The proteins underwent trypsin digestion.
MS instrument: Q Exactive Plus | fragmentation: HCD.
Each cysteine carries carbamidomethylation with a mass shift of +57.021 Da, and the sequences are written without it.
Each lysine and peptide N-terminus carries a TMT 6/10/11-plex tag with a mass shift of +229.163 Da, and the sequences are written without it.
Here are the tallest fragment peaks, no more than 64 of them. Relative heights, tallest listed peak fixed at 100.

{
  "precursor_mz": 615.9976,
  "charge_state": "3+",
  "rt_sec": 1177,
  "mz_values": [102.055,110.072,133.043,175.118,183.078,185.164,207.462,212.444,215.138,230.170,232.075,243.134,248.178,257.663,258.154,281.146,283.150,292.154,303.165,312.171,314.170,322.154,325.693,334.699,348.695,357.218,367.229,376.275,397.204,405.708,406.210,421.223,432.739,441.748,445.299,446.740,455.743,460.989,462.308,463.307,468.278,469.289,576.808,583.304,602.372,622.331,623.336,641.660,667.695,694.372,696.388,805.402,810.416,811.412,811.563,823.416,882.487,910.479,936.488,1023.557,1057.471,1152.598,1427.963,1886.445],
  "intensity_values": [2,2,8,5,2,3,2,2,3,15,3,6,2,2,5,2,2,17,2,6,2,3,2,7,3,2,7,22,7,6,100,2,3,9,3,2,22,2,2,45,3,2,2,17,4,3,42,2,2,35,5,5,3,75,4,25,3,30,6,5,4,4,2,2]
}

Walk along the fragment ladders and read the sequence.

In neutral form, the 3+ precursor at m/z 615.9976 has a mass of 1844.971 Da.

Series: y; read from: C-terminus; start: water plus a proton (19.018):
y1 376.275: +357.257 = K(+229.16)
y2 463.307: +87.032 = S
y3 623.336: +160.029 = C(+57.02)
y4 694.372: +71.036 = A
y5 823.416: +129.044 = E
y6 936.488: +113.072 = L/I
Final y -> MH+: 909.49 = a gap, not read here

Series: b; read from: N-terminus; start: a proton (1.007):
b1 367.229: +366.222 = H with the terminal +229.16
b2 468.278: +101.049 = T
b3 583.304: +115.026 = D
b4 696.388: +113.084 = L/I
b5 811.412: +115.024 = D
b6 910.479: +99.067 = V
b7 1023.557: +113.078 = L/I
b8 1152.598: +129.041 = E

Match: HTDIDVLEACSK, calculated mass 1844.971 Da. The steps do not tell L from I, so the letters chosen there are not shown by the ladders.

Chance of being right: 0.99
Annotated peaks: 102.055 imm(E), 110.072 imm(H), 133.043 imm(C(cam)), 215.138 int. LE-CO, 230.170 cleaved tag, 232.075 int. AC, 243.134 int. LE, 283.150 b3-H2O 2+, 292.154 b3 2+, 303.165 y3-H2O 2+, 312.171 y3 2+, 314.170 int. LEA, 348.695 b4 2+, 367.229 b1, 376.275 y1, 397.204 b5-H2O 2+, 406.210 b5 2+, 445.299 y2-H2O, 446.740 b6-H2O 2+, 455.743 b6 2+, 463.307 y2, 468.278 b2, 576.808 b8 2+, 583.304 b3, 623.336 y3, 694.372 y4, 696.388 b4, 805.402 y5-H2O, 811.412 b5, 823.416 y5, 882.487 a6, 910.479 b6, 936.488 y6, 1023.557 b7, 1152.598 b8